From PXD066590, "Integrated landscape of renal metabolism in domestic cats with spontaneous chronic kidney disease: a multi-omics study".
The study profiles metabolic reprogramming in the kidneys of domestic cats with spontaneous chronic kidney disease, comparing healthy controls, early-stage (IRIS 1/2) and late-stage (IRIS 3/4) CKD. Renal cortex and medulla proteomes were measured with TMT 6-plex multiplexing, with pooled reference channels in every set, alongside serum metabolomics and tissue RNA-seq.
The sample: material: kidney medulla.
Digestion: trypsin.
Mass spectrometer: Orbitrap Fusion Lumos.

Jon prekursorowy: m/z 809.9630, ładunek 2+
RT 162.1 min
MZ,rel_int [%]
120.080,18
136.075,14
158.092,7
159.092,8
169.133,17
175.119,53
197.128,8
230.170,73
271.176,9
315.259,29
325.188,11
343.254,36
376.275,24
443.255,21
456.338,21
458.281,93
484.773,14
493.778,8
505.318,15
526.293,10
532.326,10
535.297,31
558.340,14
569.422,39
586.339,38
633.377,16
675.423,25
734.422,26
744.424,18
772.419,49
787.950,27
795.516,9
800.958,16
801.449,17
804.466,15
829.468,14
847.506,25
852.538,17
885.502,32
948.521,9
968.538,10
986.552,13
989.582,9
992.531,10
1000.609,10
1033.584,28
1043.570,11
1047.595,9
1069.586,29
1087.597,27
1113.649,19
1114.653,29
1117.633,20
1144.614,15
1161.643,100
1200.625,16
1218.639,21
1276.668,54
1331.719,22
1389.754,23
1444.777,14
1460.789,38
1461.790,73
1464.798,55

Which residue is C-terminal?
Arginine (R).

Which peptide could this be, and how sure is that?
(+229.16)-LDQWLTTMLLR (near certain)

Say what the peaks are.
175.119 y1; 532.326 y4; 633.377 y5; 734.422 y6; 847.506 y7; 1033.584 y8; 1161.643 y9; 1276.668 y10; 343.254 b1; 458.281 b2; 586.339 b3; 772.419 b4; 885.502 b5; 986.552 b6; 1087.597 b7; 1218.639 b8; 1331.719 b9; 158.092 y1-NH3; 271.176 y2-NH3; 1144.614 y9-NH3; 968.538 b6-H2O; 1069.586 b7-H2O; 1200.625 b8-H2O; 315.259 a1; 558.340 a3; 744.424 a4; 800.958 precursor-H2O++; 801.449 precursor-NH3++; 159.092 imm. W; 230.170 whole tag

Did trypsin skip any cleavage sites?
Zero missed sites.

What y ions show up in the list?
y1, y4, y5, y6, y7, y8, y9 and y10.